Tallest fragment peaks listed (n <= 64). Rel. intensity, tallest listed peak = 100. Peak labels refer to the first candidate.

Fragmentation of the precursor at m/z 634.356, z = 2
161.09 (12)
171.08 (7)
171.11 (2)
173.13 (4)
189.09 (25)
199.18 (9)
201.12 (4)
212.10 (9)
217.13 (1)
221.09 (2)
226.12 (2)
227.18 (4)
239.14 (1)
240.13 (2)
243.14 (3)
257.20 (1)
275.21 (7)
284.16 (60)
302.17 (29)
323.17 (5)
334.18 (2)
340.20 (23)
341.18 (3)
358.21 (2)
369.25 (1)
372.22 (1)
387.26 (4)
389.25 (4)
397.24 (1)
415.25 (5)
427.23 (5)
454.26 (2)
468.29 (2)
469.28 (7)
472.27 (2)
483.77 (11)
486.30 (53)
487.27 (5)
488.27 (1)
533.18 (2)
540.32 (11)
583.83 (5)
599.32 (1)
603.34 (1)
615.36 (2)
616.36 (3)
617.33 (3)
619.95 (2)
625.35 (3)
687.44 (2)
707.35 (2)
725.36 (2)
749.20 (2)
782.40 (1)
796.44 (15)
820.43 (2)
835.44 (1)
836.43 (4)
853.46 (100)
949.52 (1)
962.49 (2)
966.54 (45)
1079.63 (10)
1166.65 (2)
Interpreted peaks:
m/z 275.21: y2
m/z 389.25: y3
m/z 486.30: y4
m/z 796.44: y6
m/z 853.46: y7
m/z 427.23: y7^2+
m/z 966.54: y8
m/z 483.77: y8^2+
m/z 1079.63: y9
m/z 540.32: y9^2+
m/z 1166.65: y10
m/z 583.83: y10^2+
m/z 189.09: b2
m/z 302.17: b3
m/z 415.25: b4
m/z 472.27: b5
m/z 257.20: y2-H2O
m/z 372.22: y3-NH3
m/z 468.29: y4-H2O
m/z 469.28: y4-NH3
m/z 836.43: y7-NH3
m/z 949.52: y8-NH3
m/z 171.08: b2-H2O
m/z 284.16: b3-H2O
m/z 397.24: b4-H2O
m/z 454.26: b5-H2O
m/z 617.33: b6-H2O
m/z 161.09: a2
m/z 387.26: a4
m/z 625.35: precursor-H2O^2+
m/z 171.11: int. LG
m/z 173.13: int. SL-CO
m/z 199.18: int. LL-CO
m/z 201.12: int. SL
m/z 212.10: int. PN
m/z 221.09: int. GY
m/z 227.18: int. LL
m/z 243.14: int. NK
m/z 334.18: int. LGY
m/z 340.20: int. PNK
Top candidate: TSLLGYFPNKK (almost certain)
Modifications: none
Molecular formula: C60H94N14O16
Theoretical neutral mass: 1266.6972 Da
Bond coverage: 8 of 10
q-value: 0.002
Protein: DNA repair protein RAD50 (RAD50, Q92878)
Location: 564-574
Residues whose order the peaks leave open: Y6-F7

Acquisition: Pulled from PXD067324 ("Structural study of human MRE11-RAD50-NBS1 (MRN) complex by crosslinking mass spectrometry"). Source organism: Homo sapiens. Crosslinking mass spectrometry of purified recombinant human MRE11-RAD50-NBS1 (MRN) complex bound to DNA in the presence of ATM, to support cryo-EM structural models of DNA end sensing. One crosslinked gel sample was injected twice with two stepped collision energy settings. Experimental condition: material: purified recombinant MRN complex with ATM and DNA; strain: Expi293F (expression host); treatment: BS3 crosslinking with 80 bp dsDNA, ATP and ATM; extract: in-gel trypsin digest. The protease used was trypsin. Source instrument: Orbitrap Exploris 480. Charge deconvolution was applied to those fragments whose charge was readable.